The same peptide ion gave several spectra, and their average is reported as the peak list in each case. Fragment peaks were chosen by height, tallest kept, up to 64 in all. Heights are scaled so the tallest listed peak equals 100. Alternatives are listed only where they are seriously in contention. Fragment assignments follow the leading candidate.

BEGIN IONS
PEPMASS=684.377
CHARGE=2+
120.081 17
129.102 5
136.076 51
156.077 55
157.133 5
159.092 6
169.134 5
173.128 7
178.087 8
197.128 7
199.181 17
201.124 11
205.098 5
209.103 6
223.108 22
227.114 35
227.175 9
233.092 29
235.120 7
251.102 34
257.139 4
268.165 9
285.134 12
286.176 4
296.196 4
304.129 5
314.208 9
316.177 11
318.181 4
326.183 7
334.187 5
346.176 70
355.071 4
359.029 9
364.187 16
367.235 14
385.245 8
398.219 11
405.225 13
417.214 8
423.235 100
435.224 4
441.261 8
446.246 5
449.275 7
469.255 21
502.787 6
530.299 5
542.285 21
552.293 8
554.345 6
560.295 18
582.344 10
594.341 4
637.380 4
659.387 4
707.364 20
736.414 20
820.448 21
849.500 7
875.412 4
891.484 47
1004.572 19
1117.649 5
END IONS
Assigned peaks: y1 +H (156.08), y2 +A (227.11), y3 +V (326.18), y4 +P (423.24), y5 +H (560.30), y6 +F (707.36), y7 +L (820.45), y8 +A (891.48), y8 2+ (446.25), y9 +I (1004.57), y9 2+ (502.79), y10 +L (1117.65), b2 +YS (251.10), b3 +L (364.19), y2-H2O (209.10), y4-H2O (405.23), b2-H2O (233.09), b3-H2O (346.18), b5-H2O (530.30), a2 (223.11), internal PV-CO (169.13), internal SL-CO (173.13), internal PV (197.13), internal LI-CO (199.18), internal SL (201.12), internal LI (227.18), internal HP (235.12), internal FH-CO (257.14), internal PVA (268.17), internal FH (285.13), internal SLI-H2O (296.20), internal SLI (314.21), internal HPV (334.19), internal SLIA (385.25), internal LFH (398.22), internal ALFH (469.26), imm(F) (120.08), imm(Y) (136.08)
Rank 1: YSLIALFHPVAH
Confidence: 99%
Mods: none
Molecular formula: C67H98N16O15
Cleavages seen: 10 of 11
Order taken from the database: Y1-S2

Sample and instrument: The sample was sourced from Escherichia coli. Fragmentation technique: HCD.